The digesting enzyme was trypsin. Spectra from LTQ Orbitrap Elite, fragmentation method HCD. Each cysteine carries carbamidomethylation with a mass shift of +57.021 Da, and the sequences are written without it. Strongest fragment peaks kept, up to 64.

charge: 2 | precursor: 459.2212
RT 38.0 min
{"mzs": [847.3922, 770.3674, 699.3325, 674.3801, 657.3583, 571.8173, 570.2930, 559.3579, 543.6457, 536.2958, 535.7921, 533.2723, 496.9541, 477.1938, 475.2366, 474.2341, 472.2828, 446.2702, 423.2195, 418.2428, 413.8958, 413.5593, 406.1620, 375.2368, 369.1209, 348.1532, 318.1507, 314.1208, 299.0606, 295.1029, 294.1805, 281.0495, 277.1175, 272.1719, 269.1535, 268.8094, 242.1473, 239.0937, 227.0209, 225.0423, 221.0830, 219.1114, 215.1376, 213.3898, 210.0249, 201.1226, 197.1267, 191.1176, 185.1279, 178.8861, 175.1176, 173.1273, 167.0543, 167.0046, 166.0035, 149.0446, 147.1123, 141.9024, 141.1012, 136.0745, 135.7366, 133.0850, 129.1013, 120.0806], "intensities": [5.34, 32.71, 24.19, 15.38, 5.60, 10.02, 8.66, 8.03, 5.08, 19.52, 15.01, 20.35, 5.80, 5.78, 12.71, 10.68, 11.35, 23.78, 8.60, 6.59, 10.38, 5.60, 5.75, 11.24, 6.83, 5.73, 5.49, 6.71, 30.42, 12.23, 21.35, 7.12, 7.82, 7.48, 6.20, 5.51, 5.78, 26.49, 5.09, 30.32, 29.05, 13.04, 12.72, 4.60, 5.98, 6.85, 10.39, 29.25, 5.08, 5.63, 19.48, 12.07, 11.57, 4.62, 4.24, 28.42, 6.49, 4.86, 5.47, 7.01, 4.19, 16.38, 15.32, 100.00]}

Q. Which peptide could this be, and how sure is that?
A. FAEFEFK, confident, 99%

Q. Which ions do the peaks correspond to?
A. 120.08 (imm F), 770.37 (y_6+), 191.12 (a_2+), 699.33 (y_5+), 294.18 (y_2+), 129.10 (y_1-H2O+), 219.11 (b_2+), 570.29 (y_4+), 423.22 (y_3+), 147.11 (y_1+), 477.19 (internal AEFE), 406.16 (internal EFE), 348.15 (b_3+)